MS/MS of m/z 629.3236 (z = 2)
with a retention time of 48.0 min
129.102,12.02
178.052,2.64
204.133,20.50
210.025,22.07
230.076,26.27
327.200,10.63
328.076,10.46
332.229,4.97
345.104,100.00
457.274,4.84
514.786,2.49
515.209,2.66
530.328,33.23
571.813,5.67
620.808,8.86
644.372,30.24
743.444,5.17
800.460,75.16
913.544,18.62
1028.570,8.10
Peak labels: 129.10 y1-H2O | 204.13 y2 | 230.08 b2 | 327.20 int(PTK) | 328.08 b3-NH3 | 332.23 y3 | 345.10 b3 | 457.27 y9++ | 514.79 y10++ | 515.21 b5 | 530.33 y5 | 571.81 y11++ | 620.81 p-NH3++ | 644.37 y6 | 743.44 y7 | 800.46 y8 | 913.54 y9 | 1028.57 y10
Leading candidate: DNDLGVNPTKGK (very high, 99%)
Modified residues: none | Molecular formula: C52H88N16O20 | Calculated mass: 1256.6361 Da | Bonds covered: 9 of 11 | Protein match: Large ribosomal subunit assembly factor BipA (typA, Q88CY5)

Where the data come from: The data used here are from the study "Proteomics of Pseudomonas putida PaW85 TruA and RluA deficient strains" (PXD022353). The material is from Pseudomonas putida KT2440. Experimental condition: strain: PaW85 (KT2440 isogenic); material: whole cells; genotype: rluA deletion; medium: M9 glucose + casamino acids; time: mid-log phase. Enzyme: trypsin. Instrument | LTQ Orbitrap XL.